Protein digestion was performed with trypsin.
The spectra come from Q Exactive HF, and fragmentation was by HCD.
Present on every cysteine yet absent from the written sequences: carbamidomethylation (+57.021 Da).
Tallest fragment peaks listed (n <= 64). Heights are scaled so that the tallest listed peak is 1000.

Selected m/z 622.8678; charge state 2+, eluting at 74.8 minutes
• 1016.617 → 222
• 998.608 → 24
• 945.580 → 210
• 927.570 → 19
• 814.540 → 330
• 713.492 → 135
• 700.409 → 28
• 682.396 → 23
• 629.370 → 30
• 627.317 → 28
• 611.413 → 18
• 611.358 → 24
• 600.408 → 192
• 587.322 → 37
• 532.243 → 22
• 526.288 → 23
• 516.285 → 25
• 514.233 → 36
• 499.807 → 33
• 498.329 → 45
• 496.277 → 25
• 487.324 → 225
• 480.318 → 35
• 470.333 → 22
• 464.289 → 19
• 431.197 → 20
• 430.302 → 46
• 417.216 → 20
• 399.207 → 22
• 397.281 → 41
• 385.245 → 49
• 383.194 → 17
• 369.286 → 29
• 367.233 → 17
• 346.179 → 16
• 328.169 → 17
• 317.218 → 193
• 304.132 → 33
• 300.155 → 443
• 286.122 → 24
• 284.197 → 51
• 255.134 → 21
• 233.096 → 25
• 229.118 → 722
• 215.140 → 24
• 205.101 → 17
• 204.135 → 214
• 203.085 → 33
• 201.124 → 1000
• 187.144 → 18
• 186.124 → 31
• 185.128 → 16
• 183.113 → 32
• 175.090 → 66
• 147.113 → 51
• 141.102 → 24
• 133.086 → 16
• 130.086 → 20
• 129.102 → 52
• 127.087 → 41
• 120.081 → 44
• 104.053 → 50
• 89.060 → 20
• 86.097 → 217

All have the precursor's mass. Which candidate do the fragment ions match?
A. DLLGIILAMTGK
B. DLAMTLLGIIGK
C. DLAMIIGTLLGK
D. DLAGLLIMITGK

Choose B, DLAMTLLGIIGK. Looking at matched b and y ions, we get 4 for A, 14 for B, 10 for C and 6 for D.

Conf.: confident, 99%
Fragment assignments: {"imm(L/I)": 86.097, "imm(M)": 104.053, "y1-H2O": 129.102, "y1-NH3": 130.086, "y1": 147.113, "internal AM-CO": 175.090, "internal LA": 185.128, "y2-H2O": 186.124, "internal TL-CO": 187.144, "a2": 201.124, "internal AM": 203.085, "y2": 204.135, "internal MT-CO": 205.101, "internal TL": 215.140, "b2": 229.118, "internal MT": 233.096, "internal LLG": 284.197, "internal AMT-H2O": 286.122, "b3": 300.155, "internal AMT": 304.132, "y3": 317.218, "internal MTL-H2O": 328.169, "internal MTL": 346.179, "internal TLLG": 385.245, "internal LLGI": 397.281, "internal LAMT": 417.216, "y4": 430.302, "b4": 431.197, "y9-H2O 2+": 464.289, "y5": 487.324, "y10-H2O 2+": 499.807, "b5-H2O": 514.233, "b5": 532.243, "y6": 600.408, "b6-H2O": 627.317, "y7": 713.492, "y8": 814.540, "y9-H2O": 927.570, "y9": 945.580, "y10-H2O": 998.608, "y10": 1016.617}